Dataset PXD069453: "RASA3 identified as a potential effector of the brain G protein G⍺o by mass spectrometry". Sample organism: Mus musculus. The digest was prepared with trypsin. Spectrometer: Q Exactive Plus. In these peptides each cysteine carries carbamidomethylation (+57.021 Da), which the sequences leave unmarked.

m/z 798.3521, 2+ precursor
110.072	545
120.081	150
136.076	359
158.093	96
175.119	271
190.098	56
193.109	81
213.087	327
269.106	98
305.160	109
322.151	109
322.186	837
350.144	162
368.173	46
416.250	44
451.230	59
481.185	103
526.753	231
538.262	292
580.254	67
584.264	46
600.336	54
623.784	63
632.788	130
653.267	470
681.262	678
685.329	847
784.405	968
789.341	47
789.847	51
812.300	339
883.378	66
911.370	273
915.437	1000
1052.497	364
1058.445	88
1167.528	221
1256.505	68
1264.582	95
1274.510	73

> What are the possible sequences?
(pyro)-QGYPDHMVFSEFR
Chance of being right: 0.99

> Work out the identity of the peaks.
175.119 = y1, 322.186 = y2, 451.230 = y3, 538.262 = y4, 685.329 = y5, 784.405 = y6, 915.437 = y7, 1052.497 = y8, 526.753 = y8^2+, 1167.528 = y9, 584.264 = y9^2+, 1264.582 = y10, 632.788 = y10^2+, 681.262 = b6, 812.300 = b7, 911.370 = b8, 1058.445 = b9, 1274.510 = b11, 158.093 = y1-NH3, 305.160 = y2-NH3, 623.784 = y10-H2O^2+, 1256.505 = b11-H2O, 653.267 = a6, 883.378 = a8, 789.341 = precursor-H2O^2+, 789.847 = precursor-NH3^2+, 213.087 = int PD, 269.106 = int HM, 350.144 = int PDH, 368.173 = int HMV, 481.185 = int PDHM, 580.254 = int PDHMV, 110.072 = Imm-H, 120.081 = Imm-F, 136.076 = Imm-Y

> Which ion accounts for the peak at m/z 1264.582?
m/z 1264.582 is due to y10, that is, the last 10 residues (PDHMVFSEFR), charge 1+.

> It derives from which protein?
Unconventional myosin-XVIIIa (Myo18a, Q9JMH9), residues 1106 to 1118.